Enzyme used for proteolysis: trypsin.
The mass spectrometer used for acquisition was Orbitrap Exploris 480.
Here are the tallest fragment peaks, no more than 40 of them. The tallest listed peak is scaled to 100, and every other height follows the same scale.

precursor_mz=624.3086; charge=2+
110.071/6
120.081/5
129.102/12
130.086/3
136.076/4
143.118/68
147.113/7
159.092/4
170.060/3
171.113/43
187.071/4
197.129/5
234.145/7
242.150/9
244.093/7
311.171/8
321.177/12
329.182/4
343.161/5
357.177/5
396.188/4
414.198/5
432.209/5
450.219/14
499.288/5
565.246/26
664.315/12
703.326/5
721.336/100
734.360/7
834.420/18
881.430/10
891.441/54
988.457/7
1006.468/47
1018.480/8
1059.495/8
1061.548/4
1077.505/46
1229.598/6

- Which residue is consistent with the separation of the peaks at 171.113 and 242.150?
  The observed gap, 71.037, agrees with the residue mass of alanine (A), 71.037.

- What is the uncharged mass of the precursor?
  The expression (m/z − 1.00728) × 2 evaluates to 1246.603 Da.

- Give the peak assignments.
  y1 +K 147.113, y2 +S 234.145, y3 +S 321.177, y4 +E 450.219, y5 +D 565.246, y6 +V 664.315, y7 +G 721.336, y8 +L 834.420, y9 +G 891.441, y10 +D 1006.468, y11 +A 1077.505, b2 +GL 171.113, b3 +A 242.150, b4 +D 357.177, b5 +G 414.198, y1-H2O 129.102, y1-NH3 130.086, y4-H2O 432.209, y7-H2O 703.326, y10-H2O 988.457, y11-H2O 1059.495, b5-H2O 396.188, a2 143.118, a4 329.182, internal-AD 187.071, internal-ADG 244.093, internal-DGLG 343.161

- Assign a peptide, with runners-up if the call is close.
  GLADGLGVDESSK - very high, 99%